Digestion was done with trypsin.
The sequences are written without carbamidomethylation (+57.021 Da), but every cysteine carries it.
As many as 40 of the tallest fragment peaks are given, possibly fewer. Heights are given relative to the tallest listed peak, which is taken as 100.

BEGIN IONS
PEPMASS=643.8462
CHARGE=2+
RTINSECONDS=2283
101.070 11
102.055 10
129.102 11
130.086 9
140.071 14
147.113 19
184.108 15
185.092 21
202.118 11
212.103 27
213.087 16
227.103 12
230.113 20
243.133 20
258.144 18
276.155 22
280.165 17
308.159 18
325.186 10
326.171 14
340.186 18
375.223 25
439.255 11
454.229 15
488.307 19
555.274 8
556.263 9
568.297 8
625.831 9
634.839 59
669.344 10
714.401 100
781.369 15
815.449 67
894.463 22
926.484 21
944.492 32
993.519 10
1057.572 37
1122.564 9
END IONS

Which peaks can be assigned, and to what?
y1 (147.113), y2 (276.155), y3 (375.223), y4 (488.307), y6 (714.401), y7 (815.449), y8 (944.492), y9 (1057.572), b2 (230.113), y1-H2O (129.102), y1-NH3 (130.086), y2-H2O (258.144), y8-H2O (926.484), b2-H2O (212.103), b2-NH3 (213.087), b3-H2O (325.186), b3-NH3 (326.171), b4-H2O (454.229), b5-H2O (555.274), b5-NH3 (556.263), b7-H2O (781.369), b8-H2O (894.463), b9-H2O (993.519), b10-H2O (1122.564), a1 (101.070), a2 (202.118), precursor-H2O++ (634.839), int PE (227.103), int LE (243.133), int PEI (340.186), int PEIV (439.255), int PEIVE (568.297), immonium E (102.055)

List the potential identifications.
- QTLETPEIVEK 0.99

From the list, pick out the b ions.
b2.